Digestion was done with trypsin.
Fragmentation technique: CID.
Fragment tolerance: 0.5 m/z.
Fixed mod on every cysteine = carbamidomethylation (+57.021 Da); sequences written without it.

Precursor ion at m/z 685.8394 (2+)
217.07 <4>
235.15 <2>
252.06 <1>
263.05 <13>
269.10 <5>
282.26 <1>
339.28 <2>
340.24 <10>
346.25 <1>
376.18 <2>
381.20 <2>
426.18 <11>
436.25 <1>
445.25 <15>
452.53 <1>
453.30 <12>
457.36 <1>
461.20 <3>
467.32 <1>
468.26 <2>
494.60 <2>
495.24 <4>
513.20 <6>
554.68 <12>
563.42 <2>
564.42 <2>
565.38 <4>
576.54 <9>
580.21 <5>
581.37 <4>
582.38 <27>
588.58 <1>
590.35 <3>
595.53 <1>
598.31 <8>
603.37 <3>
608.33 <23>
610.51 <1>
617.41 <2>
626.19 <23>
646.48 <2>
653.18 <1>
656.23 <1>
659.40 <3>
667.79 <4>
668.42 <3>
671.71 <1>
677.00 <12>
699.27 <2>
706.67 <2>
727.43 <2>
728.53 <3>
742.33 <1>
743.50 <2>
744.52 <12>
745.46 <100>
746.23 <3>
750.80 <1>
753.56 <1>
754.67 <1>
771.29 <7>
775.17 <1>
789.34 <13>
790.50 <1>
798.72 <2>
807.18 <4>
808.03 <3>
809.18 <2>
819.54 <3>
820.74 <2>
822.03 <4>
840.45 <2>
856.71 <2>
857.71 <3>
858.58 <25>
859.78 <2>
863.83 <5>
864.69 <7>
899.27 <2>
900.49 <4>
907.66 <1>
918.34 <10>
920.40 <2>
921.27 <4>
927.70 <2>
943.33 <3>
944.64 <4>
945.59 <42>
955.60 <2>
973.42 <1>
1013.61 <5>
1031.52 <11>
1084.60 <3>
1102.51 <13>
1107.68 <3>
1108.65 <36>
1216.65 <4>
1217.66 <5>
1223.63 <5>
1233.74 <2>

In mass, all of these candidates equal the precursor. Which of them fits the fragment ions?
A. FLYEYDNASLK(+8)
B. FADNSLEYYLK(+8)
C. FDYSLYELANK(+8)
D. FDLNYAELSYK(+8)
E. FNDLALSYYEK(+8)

Option C. The b and y ions that match come to 4 for A, 3 for B, 19 for C, 7 for D and 3 for E.

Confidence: almost certain, 99%
Explained peaks:
745.46 y6
945.59 y8
1108.65 y9
582.38 y5
858.58 y7
608.33 b5-18
626.19 b5
789.34 b6
263.05 b2
1102.51 b9
453.30 y4
677.00 p-18^2
554.68 y9^2
426.18 b3
1031.52 b8
918.34 b7
340.24 y3
598.31 a5
771.29 b6-18
513.20 b4
1223.63 y10
269.10 y2
1013.61 b8-18
900.49 b7-18
1216.65 b10
565.38 y5-17
495.24 b4-18
1084.60 b9-18
840.45 y7-18
564.42 y5-18
790.50 b6 13C